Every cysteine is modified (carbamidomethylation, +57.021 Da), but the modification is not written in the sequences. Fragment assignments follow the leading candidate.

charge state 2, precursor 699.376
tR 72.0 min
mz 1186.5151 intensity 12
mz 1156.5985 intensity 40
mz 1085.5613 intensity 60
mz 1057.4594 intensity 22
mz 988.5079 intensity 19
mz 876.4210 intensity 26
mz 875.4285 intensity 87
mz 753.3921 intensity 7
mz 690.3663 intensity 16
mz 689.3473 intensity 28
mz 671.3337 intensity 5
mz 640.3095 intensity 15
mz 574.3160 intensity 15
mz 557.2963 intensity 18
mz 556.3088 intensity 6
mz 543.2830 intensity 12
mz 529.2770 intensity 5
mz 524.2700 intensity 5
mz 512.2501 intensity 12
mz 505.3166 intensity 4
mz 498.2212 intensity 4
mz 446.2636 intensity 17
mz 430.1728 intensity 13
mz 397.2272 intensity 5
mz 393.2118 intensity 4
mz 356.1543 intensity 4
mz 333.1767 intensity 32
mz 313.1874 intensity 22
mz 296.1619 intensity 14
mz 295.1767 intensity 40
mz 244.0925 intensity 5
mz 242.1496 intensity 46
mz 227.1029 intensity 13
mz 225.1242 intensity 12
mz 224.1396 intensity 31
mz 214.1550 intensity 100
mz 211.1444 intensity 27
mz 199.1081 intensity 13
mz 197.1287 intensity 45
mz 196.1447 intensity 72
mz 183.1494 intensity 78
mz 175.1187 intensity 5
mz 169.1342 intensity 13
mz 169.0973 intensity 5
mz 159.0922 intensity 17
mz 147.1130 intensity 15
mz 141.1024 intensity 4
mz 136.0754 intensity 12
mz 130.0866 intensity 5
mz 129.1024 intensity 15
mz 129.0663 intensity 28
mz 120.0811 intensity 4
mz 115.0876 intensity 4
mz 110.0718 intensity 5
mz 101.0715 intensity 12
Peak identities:
mz,ion
101.0715,a1
129.1024,y1-H2O
130.0866,y1-NH3
141.1024,int(AP-CO)
147.1130,y1
159.0922,immonium W
169.0973,int(AP)
183.1494,int(PI-CO)
211.1444,int(PI)
214.1550,a2
224.1396,b2-H2O
225.1242,b2-NH3
242.1496,b2
244.0925,int(DQ)
295.1767,b3-H2O
296.1619,b3-NH3
313.1874,b3
333.1767,y3
393.2118,b4-NH3
430.1728,int(WDQ)
446.2636,y4
505.3166,b5-H2O
512.2501,int(PIWD)
543.2830,y9^2+
556.3088,y5-H2O
557.2963,y5-NH3
574.3160,y5
640.3095,int(PIWDQ)
671.3337,y6-H2O
689.3473,y6
690.3663,precursor-H2O^2+
753.3921,int(PIWDQL)
875.4285,y7
988.5079,y8
1085.5613,y9
1156.5985,y10
Likeliest peptide: QIAPIWDQLGEK
Match probability: 99%
Mods: none
Explained intensity: 74%
Bonds covered: 9 of 11
Species: Dreissena polymorpha
Precursor neutral mass: 1396.737 Da

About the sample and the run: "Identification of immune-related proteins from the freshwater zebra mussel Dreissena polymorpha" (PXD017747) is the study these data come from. Organism of origin: Dreissena polymorpha. Protease for the digest: trypsin. These spectra were measured on Q Exactive HF.